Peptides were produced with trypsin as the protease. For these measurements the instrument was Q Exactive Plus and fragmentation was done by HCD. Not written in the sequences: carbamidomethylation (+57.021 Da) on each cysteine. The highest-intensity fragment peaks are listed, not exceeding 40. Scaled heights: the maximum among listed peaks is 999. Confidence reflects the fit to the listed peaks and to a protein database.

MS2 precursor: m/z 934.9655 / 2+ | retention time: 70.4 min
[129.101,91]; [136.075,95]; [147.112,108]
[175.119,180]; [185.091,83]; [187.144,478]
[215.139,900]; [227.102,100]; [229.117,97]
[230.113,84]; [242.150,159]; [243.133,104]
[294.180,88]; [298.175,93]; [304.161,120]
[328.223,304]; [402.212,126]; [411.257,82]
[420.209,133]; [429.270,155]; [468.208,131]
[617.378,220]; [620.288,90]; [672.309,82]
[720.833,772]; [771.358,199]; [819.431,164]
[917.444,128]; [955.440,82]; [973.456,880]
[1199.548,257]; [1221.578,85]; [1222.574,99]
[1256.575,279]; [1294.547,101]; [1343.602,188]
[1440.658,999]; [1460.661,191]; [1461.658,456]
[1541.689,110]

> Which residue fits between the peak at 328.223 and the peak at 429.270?
The two peaks differ by 101.047; this matches threonine (T), residue mass 101.048.

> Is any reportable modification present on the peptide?
Negative.

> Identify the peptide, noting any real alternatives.
#1 TLLTPSGPEPGAQAEGTDK [99%]

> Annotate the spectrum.
y1	147.112
y4	420.209
y6	620.288
y10	973.456
y12	1199.548
y13	1256.575
y14	1343.602
y14(2+)	672.309
y15	1440.658
y15(2+)	720.833
y16(2+)	771.358
b2	215.139
b3	328.223
b4	429.270
y1-H2O	129.101
y10-H2O	955.440
b4-H2O	411.257
a2	187.144
internal-PS	185.091
internal-PE	227.102
internal-PSGPE	468.208

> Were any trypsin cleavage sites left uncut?
No.